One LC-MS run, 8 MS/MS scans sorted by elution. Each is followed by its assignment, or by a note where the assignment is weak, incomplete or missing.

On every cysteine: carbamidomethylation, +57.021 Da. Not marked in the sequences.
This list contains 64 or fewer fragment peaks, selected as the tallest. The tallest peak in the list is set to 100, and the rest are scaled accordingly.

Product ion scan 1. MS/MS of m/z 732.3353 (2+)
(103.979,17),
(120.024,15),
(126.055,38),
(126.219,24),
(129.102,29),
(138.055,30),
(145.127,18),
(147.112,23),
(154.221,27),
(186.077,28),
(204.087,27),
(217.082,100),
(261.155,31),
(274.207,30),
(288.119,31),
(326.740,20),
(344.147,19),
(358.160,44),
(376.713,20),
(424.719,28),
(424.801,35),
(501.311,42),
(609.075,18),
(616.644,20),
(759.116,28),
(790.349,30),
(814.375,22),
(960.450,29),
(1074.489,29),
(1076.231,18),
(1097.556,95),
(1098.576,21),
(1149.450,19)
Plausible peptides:
* SEATNGIDRPCDK via the M+1 peak - high
Mods: only the fixed ones
Matched intensity: 27%
Bonds covered: 6 of 12
Precursor neutral mass: 1462.656 Da (M+1 peak)
Order not fixed by the main ion series: S1-E2, G6-I7, D8-D12
Ions assigned:
(103.979,17) <unknown>,
(120.024,15) <unknown>,
(126.055,38) <unknown>,
(126.219,24) <unknown>,
(129.102,29) <y1-H2O+>,
(138.055,30) <unknown>,
(145.127,18) <unknown>,
(147.112,23) <y1+>,
(154.221,27) <unknown>,
(186.077,28) <unknown>,
(204.087,27) <unknown>,
(217.082,100) <b2+>,
(261.155,31) <unknown>,
(274.207,30) <unknown>,
(288.119,31) <b3+>,
(326.740,20) <unknown>,
(344.147,19) <unknown>,
(358.160,44) <unknown>,
(376.713,20) <unknown>,
(424.719,28) <unknown>,
(424.801,35) <unknown>,
(501.311,42) <unknown>,
(609.075,18) <unknown>,
(616.644,20) <unknown>,
(759.116,28) <unknown>,
(790.349,30) <y6+>,
(814.375,22) <unknown>,
(960.450,29) <y8+>,
(1074.489,29) <y9+>,
(1076.231,18) <unknown>,
(1097.556,95) <unknown>,
(1098.576,21) <unknown>,
(1149.450,19) <unknown>

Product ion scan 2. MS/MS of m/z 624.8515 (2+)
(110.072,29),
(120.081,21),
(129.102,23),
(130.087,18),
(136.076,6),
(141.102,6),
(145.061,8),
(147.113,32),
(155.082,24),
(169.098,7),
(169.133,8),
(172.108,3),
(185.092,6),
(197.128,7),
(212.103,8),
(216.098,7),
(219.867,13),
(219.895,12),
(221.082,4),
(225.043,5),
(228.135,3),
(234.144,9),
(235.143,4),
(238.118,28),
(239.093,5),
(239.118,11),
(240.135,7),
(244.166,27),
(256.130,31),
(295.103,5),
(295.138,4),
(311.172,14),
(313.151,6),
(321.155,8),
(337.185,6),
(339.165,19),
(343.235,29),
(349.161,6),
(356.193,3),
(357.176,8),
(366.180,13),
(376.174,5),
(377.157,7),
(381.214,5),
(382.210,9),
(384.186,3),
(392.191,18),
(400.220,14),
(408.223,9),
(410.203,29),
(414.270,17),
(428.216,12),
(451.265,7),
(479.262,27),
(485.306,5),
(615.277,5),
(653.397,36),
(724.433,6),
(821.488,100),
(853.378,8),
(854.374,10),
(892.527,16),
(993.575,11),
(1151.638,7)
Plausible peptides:
* PGTTAPAPAAAPVK - high
Mods: none
Matched intensity: 65%
Bonds covered: 11 of 13
Precursor neutral mass: 1247.688 Da
Order not fixed by the main ion series: P8-A9, P12-V13
Ions assigned:
(110.072,29) <unknown>,
(120.081,21) <unknown>,
(129.102,23) <y1-H2O+>,
(130.087,18) <y1-NH3+>,
(136.076,6) <unknown>,
(141.102,6) <int AP-CO>,
(145.061,8) <unknown>,
(147.113,32) <y1+>,
(155.082,24) <b2+>,
(169.098,7) <int AP>,
(169.133,8) <int PV-CO>,
(172.108,3) <unknown>,
(185.092,6) <unknown>,
(197.128,7) <int PV>,
(212.103,8) <unknown>,
(216.098,7) <unknown>,
(219.867,13) <unknown>,
(219.895,12) <unknown>,
(221.082,4) <unknown>,
(225.043,5) <unknown>,
(228.135,3) <a3+>,
(234.144,9) <unknown>,
(235.143,4) <unknown>,
(238.118,28) <b3-H2O+>,
(239.093,5) <unknown>,
(239.118,11) <unknown>,
(240.135,7) <int APA>,
(244.166,27) <unknown>,
(256.130,31) <b3+>,
(295.103,5) <unknown>,
(295.138,4) <unknown>,
(311.172,14) <int APAA>,
(313.151,6) <unknown>,
(321.155,8) <unknown>,
(337.185,6) <int APAP>,
(339.165,19) <b4-H2O+>,
(343.235,29) <y3+>,
(349.161,6) <unknown>,
(356.193,3) <unknown>,
(357.176,8) <b4+>,
(366.180,13) <unknown>,
(376.174,5) <unknown>,
(377.157,7) <unknown>,
(381.214,5) <unknown>,
(382.210,9) <unknown>,
(384.186,3) <unknown>,
(392.191,18) <unknown>,
(400.220,14) <a5+>,
(408.223,9) <int PAPAA>,
(410.203,29) <b5-H2O+>,
(414.270,17) <y4+>,
(428.216,12) <b5+>,
(451.265,7) <unknown>,
(479.262,27) <int PAPAAA>,
(485.306,5) <y5+>,
(615.277,5) <unknown>,
(653.397,36) <y7+>,
(724.433,6) <y8+>,
(821.488,100) <y9+>,
(853.378,8) <unknown>,
(854.374,10) <unknown>,
(892.527,16) <y10+>,
(993.575,11) <y11+>,
(1151.638,7) <y13+>

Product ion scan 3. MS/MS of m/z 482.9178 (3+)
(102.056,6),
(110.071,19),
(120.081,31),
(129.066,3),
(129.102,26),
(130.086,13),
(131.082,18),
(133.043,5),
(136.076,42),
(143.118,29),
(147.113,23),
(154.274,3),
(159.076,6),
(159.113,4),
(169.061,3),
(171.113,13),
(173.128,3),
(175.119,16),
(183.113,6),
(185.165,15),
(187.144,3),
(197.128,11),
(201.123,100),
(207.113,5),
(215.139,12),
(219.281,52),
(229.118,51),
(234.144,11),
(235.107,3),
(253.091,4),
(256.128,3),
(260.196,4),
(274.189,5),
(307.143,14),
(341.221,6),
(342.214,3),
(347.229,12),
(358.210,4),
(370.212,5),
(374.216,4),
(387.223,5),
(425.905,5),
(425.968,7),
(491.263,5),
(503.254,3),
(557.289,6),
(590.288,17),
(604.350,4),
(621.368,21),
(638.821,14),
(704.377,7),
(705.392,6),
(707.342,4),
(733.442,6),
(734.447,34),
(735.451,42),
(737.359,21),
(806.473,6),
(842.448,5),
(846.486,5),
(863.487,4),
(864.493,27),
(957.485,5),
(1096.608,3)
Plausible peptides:
* VAYGVDHTIALCK - high
Mods: only the fixed ones
Matched intensity: 26%
Bonds covered: 9 of 12
Precursor neutral mass: 1445.732 Da
Order not fixed by the main ion series: V1-A2, G4-V5, A10-L11
Ions assigned:
(102.056,6) <unknown>,
(110.071,19) <imm(H)>,
(120.081,31) <unknown>,
(129.066,3) <unknown>,
(129.102,26) <y1-H2O+>,
(130.086,13) <y1-NH3+>,
(131.082,18) <unknown>,
(133.043,5) <imm(C(cam))>,
(136.076,42) <imm(Y)>,
(143.118,29) <a2+>,
(147.113,23) <y1+>,
(154.274,3) <unknown>,
(159.076,6) <unknown>,
(159.113,4) <unknown>,
(169.061,3) <unknown>,
(171.113,13) <b2+>,
(173.128,3) <unknown>,
(175.119,16) <unknown>,
(183.113,6) <unknown>,
(185.165,15) <unknown>,
(187.144,3) <unknown>,
(197.128,11) <unknown>,
(201.123,100) <unknown>,
(207.113,5) <unknown>,
(215.139,12) <unknown>,
(219.281,52) <unknown>,
(229.118,51) <unknown>,
(234.144,11) <unknown>,
(235.107,3) <unknown>,
(253.091,4) <unknown>,
(256.128,3) <unknown>,
(260.196,4) <unknown>,
(274.189,5) <unknown>,
(307.143,14) <y2+>,
(341.221,6) <unknown>,
(342.214,3) <unknown>,
(347.229,12) <unknown>,
(358.210,4) <unknown>,
(370.212,5) <unknown>,
(374.216,4) <unknown>,
(387.223,5) <unknown>,
(425.905,5) <unknown>,
(425.968,7) <unknown>,
(491.263,5) <y4+>,
(503.254,3) <unknown>,
(557.289,6) <y10++>,
(590.288,17) <unknown>,
(604.350,4) <y5+>,
(621.368,21) <unknown>,
(638.821,14) <y11++>,
(704.377,7) <unknown>,
(705.392,6) <y6+>,
(707.342,4) <unknown>,
(733.442,6) <unknown>,
(734.447,34) <unknown>,
(735.451,42) <unknown>,
(737.359,21) <unknown>,
(806.473,6) <unknown>,
(842.448,5) <y7+>,
(846.486,5) <unknown>,
(863.487,4) <unknown>,
(864.493,27) <unknown>,
(957.485,5) <y8+>,
(1096.608,3) <unknown>

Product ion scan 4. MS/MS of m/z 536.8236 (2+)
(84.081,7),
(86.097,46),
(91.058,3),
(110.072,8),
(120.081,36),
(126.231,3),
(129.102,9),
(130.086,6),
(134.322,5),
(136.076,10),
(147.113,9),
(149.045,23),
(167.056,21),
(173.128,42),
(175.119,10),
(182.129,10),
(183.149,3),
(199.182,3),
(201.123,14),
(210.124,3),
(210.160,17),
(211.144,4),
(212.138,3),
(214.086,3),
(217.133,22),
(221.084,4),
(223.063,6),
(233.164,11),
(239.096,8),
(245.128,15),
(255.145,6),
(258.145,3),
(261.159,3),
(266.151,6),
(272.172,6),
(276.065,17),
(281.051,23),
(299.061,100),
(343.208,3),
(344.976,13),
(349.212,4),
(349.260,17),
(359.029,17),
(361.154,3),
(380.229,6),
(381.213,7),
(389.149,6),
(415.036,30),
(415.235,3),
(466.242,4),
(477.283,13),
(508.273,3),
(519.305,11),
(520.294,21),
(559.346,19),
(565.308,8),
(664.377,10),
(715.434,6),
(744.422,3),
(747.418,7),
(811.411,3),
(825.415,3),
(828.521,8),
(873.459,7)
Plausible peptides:
* PFLGVPITTK - medium
Precursor neutral mass: 1071.633 Da
Ions assigned:
(84.081,7) <imm(K-NH3)>,
(86.097,46) <imm(L/I)>,
(91.058,3) <unknown>,
(110.072,8) <unknown>,
(120.081,36) <imm(F)>,
(126.231,3) <unknown>,
(129.102,9) <y1-H2O+>,
(130.086,6) <y1-NH3+>,
(134.322,5) <unknown>,
(136.076,10) <unknown>,
(147.113,9) <y1+>,
(149.045,23) <unknown>,
(167.056,21) <unknown>,
(173.128,42) <unknown>,
(175.119,10) <unknown>,
(182.129,10) <unknown>,
(183.149,3) <unknown>,
(199.182,3) <unknown>,
(201.123,14) <unknown>,
(210.124,3) <unknown>,
(210.160,17) <unknown>,
(211.144,4) <unknown>,
(212.138,3) <unknown>,
(214.086,3) <unknown>,
(217.133,22) <a2+>,
(221.084,4) <unknown>,
(223.063,6) <unknown>,
(233.164,11) <unknown>,
(239.096,8) <unknown>,
(245.128,15) <b2+>,
(255.145,6) <unknown>,
(258.145,3) <unknown>,
(261.159,3) <unknown>,
(266.151,6) <unknown>,
(272.172,6) <unknown>,
(276.065,17) <unknown>,
(281.051,23) <unknown>,
(299.061,100) <unknown>,
(343.208,3) <unknown>,
(344.976,13) <unknown>,
(349.212,4) <y3+>,
(349.260,17) <unknown>,
(359.029,17) <unknown>,
(361.154,3) <unknown>,
(380.229,6) <unknown>,
(381.213,7) <unknown>,
(389.149,6) <unknown>,
(415.036,30) <unknown>,
(415.235,3) <b4+>,
(466.242,4) <unknown>,
(477.283,13) <unknown>,
(508.273,3) <unknown>,
(519.305,11) <unknown>,
(520.294,21) <unknown>,
(559.346,19) <y5+>,
(565.308,8) <unknown>,
(664.377,10) <unknown>,
(715.434,6) <y7+>,
(744.422,3) <unknown>,
(747.418,7) <unknown>,
(811.411,3) <unknown>,
(825.415,3) <unknown>,
(828.521,8) <y8+>,
(873.459,7) <unknown>

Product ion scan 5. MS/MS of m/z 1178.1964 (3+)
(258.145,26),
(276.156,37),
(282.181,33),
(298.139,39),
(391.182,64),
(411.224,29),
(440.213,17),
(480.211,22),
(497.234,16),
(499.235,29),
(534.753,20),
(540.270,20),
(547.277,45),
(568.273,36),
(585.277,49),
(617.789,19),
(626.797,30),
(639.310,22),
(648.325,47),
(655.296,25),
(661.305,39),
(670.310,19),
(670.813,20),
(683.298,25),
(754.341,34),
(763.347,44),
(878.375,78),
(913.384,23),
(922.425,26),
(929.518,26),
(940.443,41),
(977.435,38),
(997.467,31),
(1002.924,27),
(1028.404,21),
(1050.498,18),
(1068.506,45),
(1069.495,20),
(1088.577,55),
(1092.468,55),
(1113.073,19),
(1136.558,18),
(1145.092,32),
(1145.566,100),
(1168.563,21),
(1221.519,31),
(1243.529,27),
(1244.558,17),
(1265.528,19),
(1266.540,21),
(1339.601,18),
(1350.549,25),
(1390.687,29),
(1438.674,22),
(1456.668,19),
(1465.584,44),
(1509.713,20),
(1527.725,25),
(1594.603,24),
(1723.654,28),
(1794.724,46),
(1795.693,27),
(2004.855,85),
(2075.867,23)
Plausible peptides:
* APEAAGAADSVGATTSVAPIAEEDEEDVDDTGVDEK via the M+1 peak - high
Mods: none
Matched intensity: 65%
Bonds covered: 25 of 35
Precursor neutral mass: 3531.567 Da (M+1 peak)
Order not fixed by the main ion series: A1-E3, S10-V11, T14-V17, P19-I20, G32-V33, E35-K36
Ions assigned:
(258.145,26) <y2-H2O+>,
(276.156,37) <y2+>,
(282.181,33) <int API>,
(298.139,39) <b3+>,
(391.182,64) <y3+>,
(411.224,29) <int PIAE>,
(440.213,17) <b5+>,
(480.211,22) <y9-H2O++>,
(497.234,16) <b6+>,
(499.235,29) <unknown>,
(534.753,20) <unknown>,
(540.270,20) <int PIAEE>,
(547.277,45) <y5+>,
(568.273,36) <b7+>,
(585.277,49) <unknown>,
(617.789,19) <unknown>,
(626.797,30) <unknown>,
(639.310,22) <b8+>,
(648.325,47) <y6+>,
(655.296,25) <int PIAEED>,
(661.305,39) <unknown>,
(670.310,19) <unknown>,
(670.813,20) <unknown>,
(683.298,25) <unknown>,
(754.341,34) <b9+>,
(763.347,44) <y7+>,
(878.375,78) <y8+>,
(913.384,23) <unknown>,
(922.425,26) <b11-H2O+>,
(929.518,26) <unknown>,
(940.443,41) <b11+>,
(977.435,38) <y9+>,
(997.467,31) <b12+>,
(1002.924,27) <y18++>,
(1028.404,21) <unknown>,
(1050.498,18) <b13-H2O+>,
(1068.506,45) <b13+>,
(1069.495,20) <unknown>,
(1088.577,55) <unknown>,
(1092.468,55) <y10+>,
(1113.073,19) <unknown>,
(1136.558,18) <unknown>,
(1145.092,32) <unknown>,
(1145.566,100) <unknown>,
(1168.563,21) <unknown>,
(1221.519,31) <y11+>,
(1243.529,27) <unknown>,
(1244.558,17) <unknown>,
(1265.528,19) <unknown>,
(1266.540,21) <unknown>,
(1339.601,18) <b16-H2O+>,
(1350.549,25) <y12+>,
(1390.687,29) <unknown>,
(1438.674,22) <b17-H2O+>,
(1456.668,19) <b17+>,
(1465.584,44) <y13+>,
(1509.713,20) <b18-H2O+>,
(1527.725,25) <b18+>,
(1594.603,24) <y14+>,
(1723.654,28) <y15+>,
(1794.724,46) <y16+>,
(1795.693,27) <unknown>,
(2004.855,85) <y18+>,
(2075.867,23) <y19+>

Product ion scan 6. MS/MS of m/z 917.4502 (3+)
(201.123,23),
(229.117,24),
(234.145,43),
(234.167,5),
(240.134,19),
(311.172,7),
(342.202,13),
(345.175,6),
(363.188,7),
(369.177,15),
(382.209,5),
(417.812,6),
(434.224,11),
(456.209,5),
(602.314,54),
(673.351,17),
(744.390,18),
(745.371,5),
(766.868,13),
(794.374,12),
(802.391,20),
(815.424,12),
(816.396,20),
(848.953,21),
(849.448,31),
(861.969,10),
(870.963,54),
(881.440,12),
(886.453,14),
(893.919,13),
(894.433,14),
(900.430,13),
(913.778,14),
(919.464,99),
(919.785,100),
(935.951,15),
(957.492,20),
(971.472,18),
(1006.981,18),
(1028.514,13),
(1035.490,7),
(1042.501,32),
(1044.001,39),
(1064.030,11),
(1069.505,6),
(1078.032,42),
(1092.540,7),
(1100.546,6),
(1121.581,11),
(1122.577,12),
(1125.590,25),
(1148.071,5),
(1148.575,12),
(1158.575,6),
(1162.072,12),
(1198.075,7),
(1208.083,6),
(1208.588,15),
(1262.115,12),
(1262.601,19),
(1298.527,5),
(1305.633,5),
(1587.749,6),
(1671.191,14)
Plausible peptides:
* IDTEQSKDQGANRTSPTEQLSDISK via the M+2 peak - very low
Precursor neutral mass: 2749.329 Da (M+2 peak)
Ions assigned:
(201.123,23) <a2+>,
(229.117,24) <b2+>,
(234.145,43) <y2+>,
(234.167,5) <unknown>,
(240.134,19) <unknown>,
(311.172,7) <unknown>,
(342.202,13) <unknown>,
(345.175,6) <unknown>,
(363.188,7) <unknown>,
(369.177,15) <unknown>,
(382.209,5) <unknown>,
(417.812,6) <unknown>,
(434.224,11) <unknown>,
(456.209,5) <int PTEQ>,
(602.314,54) <unknown>,
(673.351,17) <unknown>,
(744.390,18) <unknown>,
(745.371,5) <unknown>,
(766.868,13) <unknown>,
(794.374,12) <unknown>,
(802.391,20) <b7+>,
(815.424,12) <y15-NH3++>,
(816.396,20) <b15++>,
(848.953,21) <unknown>,
(849.448,31) <unknown>,
(861.969,10) <unknown>,
(870.963,54) <unknown>,
(881.440,12) <unknown>,
(886.453,14) <unknown>,
(893.919,13) <unknown>,
(894.433,14) <unknown>,
(900.430,13) <unknown>,
(913.778,14) <unknown>,
(919.464,99) <y8+>,
(919.785,100) <unknown>,
(935.951,15) <unknown>,
(957.492,20) <unknown>,
(971.472,18) <unknown>,
(1006.981,18) <unknown>,
(1028.514,13) <unknown>,
(1035.490,7) <b19-NH3++>,
(1042.501,32) <unknown>,
(1044.001,39) <b19++>,
(1064.030,11) <unknown>,
(1069.505,6) <unknown>,
(1078.032,42) <unknown>,
(1092.540,7) <unknown>,
(1100.546,6) <b20++>,
(1121.581,11) <unknown>,
(1122.577,12) <unknown>,
(1125.590,25) <unknown>,
(1148.071,5) <unknown>,
(1148.575,12) <unknown>,
(1158.575,6) <unknown>,
(1162.072,12) <unknown>,
(1198.075,7) <unknown>,
(1208.083,6) <unknown>,
(1208.588,15) <unknown>,
(1262.115,12) <unknown>,
(1262.601,19) <unknown>,
(1298.527,5) <unknown>,
(1305.633,5) <y12+>,
(1587.749,6) <unknown>,
(1671.191,14) <unknown>

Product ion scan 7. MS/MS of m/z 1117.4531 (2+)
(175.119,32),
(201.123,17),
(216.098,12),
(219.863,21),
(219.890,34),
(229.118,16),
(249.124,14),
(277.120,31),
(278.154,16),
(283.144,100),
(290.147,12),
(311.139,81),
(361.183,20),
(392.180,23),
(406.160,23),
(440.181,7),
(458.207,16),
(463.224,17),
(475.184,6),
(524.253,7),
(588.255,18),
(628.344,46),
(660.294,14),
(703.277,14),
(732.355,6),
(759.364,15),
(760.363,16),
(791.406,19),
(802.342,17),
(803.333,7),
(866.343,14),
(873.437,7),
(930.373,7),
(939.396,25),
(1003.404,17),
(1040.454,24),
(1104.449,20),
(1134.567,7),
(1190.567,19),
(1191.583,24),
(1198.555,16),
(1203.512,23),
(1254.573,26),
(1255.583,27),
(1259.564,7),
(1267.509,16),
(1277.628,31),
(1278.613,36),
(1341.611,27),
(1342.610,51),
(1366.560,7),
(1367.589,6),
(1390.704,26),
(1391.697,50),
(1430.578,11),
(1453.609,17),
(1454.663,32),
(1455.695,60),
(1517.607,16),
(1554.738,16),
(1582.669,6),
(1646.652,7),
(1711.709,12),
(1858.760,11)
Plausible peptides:
* FYFEESYYTHYDM(ox)YMK via the M+1 peak - fairly high
* FYFEESYYTHYDMYM(ox)K via the M+1 peak - very low
Mods: oxidation on M13
Matched intensity: 34%
Bonds covered: 12 of 15
Precursor neutral mass: 2232.892 Da (M+1 peak)
Order not fixed by the main ion series: F1-Y2, M13-Y14, M15-K16
Ions assigned for the leading candidate:
(175.119,32) <unknown>,
(201.123,17) <unknown>,
(216.098,12) <unknown>,
(219.863,21) <unknown>,
(219.890,34) <unknown>,
(229.118,16) <unknown>,
(249.124,14) <unknown>,
(277.120,31) <unknown>,
(278.154,16) <y2+>,
(283.144,100) <a2+>,
(290.147,12) <unknown>,
(311.139,81) <b2+>,
(361.183,20) <unknown>,
(392.180,23) <unknown>,
(406.160,23) <int FEE>,
(440.181,7) <int YFE>,
(458.207,16) <b3+>,
(463.224,17) <unknown>,
(475.184,6) <unknown>,
(524.253,7) <y4-CH4SO+>,
(588.255,18) <y4+>,
(628.344,46) <unknown>,
(660.294,14) <unknown>,
(703.277,14) <y5+>,
(732.355,6) <unknown>,
(759.364,15) <unknown>,
(760.363,16) <unknown>,
(791.406,19) <unknown>,
(802.342,17) <y6-CH4SO+>,
(803.333,7) <unknown>,
(866.343,14) <y6+>,
(873.437,7) <unknown>,
(930.373,7) <unknown>,
(939.396,25) <unknown>,
(1003.404,17) <y7+>,
(1040.454,24) <y8-CH4SO+>,
(1104.449,20) <y8+>,
(1134.567,7) <unknown>,
(1190.567,19) <unknown>,
(1191.583,24) <unknown>,
(1198.555,16) <unknown>,
(1203.512,23) <y9-CH4SO+>,
(1254.573,26) <unknown>,
(1255.583,27) <unknown>,
(1259.564,7) <unknown>,
(1267.509,16) <y9+>,
(1277.628,31) <unknown>,
(1278.613,36) <unknown>,
(1341.611,27) <unknown>,
(1342.610,51) <unknown>,
(1366.560,7) <unknown>,
(1367.589,6) <unknown>,
(1390.704,26) <unknown>,
(1391.697,50) <unknown>,
(1430.578,11) <y10+>,
(1453.609,17) <y11-CH4SO+>,
(1454.663,32) <unknown>,
(1455.695,60) <unknown>,
(1517.607,16) <y11+>,
(1554.738,16) <unknown>,
(1582.669,6) <unknown>,
(1646.652,7) <y12+>,
(1711.709,12) <unknown>,
(1858.760,11) <y14-CH4SO+>

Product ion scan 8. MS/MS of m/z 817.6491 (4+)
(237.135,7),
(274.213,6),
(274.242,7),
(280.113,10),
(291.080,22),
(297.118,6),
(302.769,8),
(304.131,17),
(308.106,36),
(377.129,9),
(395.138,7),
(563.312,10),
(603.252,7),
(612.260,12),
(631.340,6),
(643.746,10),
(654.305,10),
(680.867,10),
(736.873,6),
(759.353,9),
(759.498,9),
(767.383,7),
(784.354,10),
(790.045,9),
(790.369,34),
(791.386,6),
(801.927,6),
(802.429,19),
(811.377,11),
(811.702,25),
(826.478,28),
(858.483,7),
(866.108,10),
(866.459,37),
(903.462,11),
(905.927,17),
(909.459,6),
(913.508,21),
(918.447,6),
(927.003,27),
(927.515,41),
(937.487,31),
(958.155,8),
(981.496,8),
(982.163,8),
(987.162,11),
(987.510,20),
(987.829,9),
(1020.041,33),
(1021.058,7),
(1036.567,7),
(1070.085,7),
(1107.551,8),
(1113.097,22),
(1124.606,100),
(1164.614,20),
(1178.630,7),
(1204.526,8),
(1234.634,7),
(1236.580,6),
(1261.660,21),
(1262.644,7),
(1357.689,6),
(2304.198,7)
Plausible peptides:
* FCSFEGANESVWHILEVHPNSPAELAGLR via the M+1 peak - high
Mods: only the fixed ones
Matched intensity: 44%
Bonds covered: 14 of 28
Precursor neutral mass: 3266.567 Da (M+1 peak)
Order not fixed by the main ion series: F1-C2, F4-E5, G6-A7, N8-E9, S10-V11, L15-E16, P19-N20, P22-R29
Ions assigned:
(237.135,7) <int VH>,
(274.213,6) <unknown>,
(274.242,7) <unknown>,
(280.113,10) <a2+>,
(291.080,22) <unknown>,
(297.118,6) <unknown>,
(302.769,8) <unknown>,
(304.131,17) <unknown>,
(308.106,36) <b2+>,
(377.129,9) <b3-H2O+>,
(395.138,7) <b3+>,
(563.312,10) <unknown>,
(603.252,7) <unknown>,
(612.260,12) <unknown>,
(631.340,6) <y12++>,
(643.746,10) <unknown>,
(654.305,10) <unknown>,
(680.867,10) <y13++>,
(736.873,6) <y14-NH3++>,
(759.353,9) <unknown>,
(759.498,9) <unknown>,
(767.383,7) <unknown>,
(784.354,10) <unknown>,
(790.045,9) <unknown>,
(790.369,34) <unknown>,
(791.386,6) <unknown>,
(801.927,6) <y15++>,
(802.429,19) <y15++ M+1>,
(811.377,11) <unknown>,
(811.702,25) <unknown>,
(826.478,28) <y8+>,
(858.483,7) <y16++>,
(866.108,10) <y24+++>,
(866.459,37) <unknown>,
(903.462,11) <unknown>,
(905.927,17) <unknown>,
(909.459,6) <unknown>,
(913.508,21) <y9+>,
(918.447,6) <unknown>,
(927.003,27) <y17++>,
(927.515,41) <unknown>,
(937.487,31) <unknown>,
(958.155,8) <y26+++>,
(981.496,8) <unknown>,
(982.163,8) <unknown>,
(987.162,11) <y27+++>,
(987.510,20) <unknown>,
(987.829,9) <unknown>,
(1020.041,33) <y18++>,
(1021.058,7) <unknown>,
(1036.567,7) <unknown>,
(1070.085,7) <unknown>,
(1107.551,8) <unknown>,
(1113.097,22) <y20++>,
(1124.606,100) <y11+>,
(1164.614,20) <unknown>,
(1178.630,7) <unknown>,
(1204.526,8) <unknown>,
(1234.634,7) <y22++>,
(1236.580,6) <unknown>,
(1261.660,21) <y12+>,
(1262.644,7) <unknown>,
(1357.689,6) <unknown>,
(2304.198,7) <unknown>

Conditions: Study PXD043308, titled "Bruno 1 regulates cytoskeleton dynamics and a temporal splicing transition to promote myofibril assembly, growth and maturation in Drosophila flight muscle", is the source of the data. Taxonomy: Drosophila melanogaster. Sample details: material: flight muscle. Digestion protease: trypsin. The fragmentation method was HCD, and the measurements were made on Q Exactive HF.